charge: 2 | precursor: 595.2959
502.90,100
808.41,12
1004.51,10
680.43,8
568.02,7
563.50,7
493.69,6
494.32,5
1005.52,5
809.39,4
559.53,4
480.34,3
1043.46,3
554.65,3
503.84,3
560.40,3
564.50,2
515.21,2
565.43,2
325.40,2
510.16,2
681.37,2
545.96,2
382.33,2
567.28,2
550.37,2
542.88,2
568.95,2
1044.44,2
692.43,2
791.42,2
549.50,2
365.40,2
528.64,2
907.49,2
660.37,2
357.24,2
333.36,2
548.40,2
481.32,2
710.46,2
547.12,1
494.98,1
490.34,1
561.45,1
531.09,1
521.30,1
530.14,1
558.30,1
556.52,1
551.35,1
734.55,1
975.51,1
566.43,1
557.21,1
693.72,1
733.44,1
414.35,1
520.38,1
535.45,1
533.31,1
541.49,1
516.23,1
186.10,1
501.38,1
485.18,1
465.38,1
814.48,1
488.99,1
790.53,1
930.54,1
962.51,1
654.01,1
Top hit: ANPVQTVM(+15.99)GEK
How sure: 99%
Mods: oxidation on M8
Formula: C49H84N14O18S
Calculated mass: 1188.5809 Da
Precursor mass error: -3.0 ppm
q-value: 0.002
Neutral mass: 1188.577 Da
Residues whose order the peaks leave open: A1-N2, P3-V4, T6-V7, M8-E10
Peaks accounted for:
b4 382.33
y4 480.34
y9++ 502.90
b5 510.16
y6 680.43
y6 iso1 681.37
y7 808.41
y7 iso1 809.39
y9 1004.51
y9 iso1 1005.52
b10 1043.46
b10 iso1 1044.44

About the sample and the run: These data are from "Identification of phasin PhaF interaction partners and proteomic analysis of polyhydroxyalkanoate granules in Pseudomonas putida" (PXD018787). Derived from Pseudomonas putida KT2440. The sample: strain: KT2440; material: PHA granules; medium: M63 nitrogen-limited minimal medium with 15 mM sodium octanoate; time: 24 hours; extract: sucrose gradient granule isolation. Cleaved with trypsin. How were the spectra acquired? On LTQ Orbitrap Velos, using CID. Fragment m/z values are accurate only to about 0.5.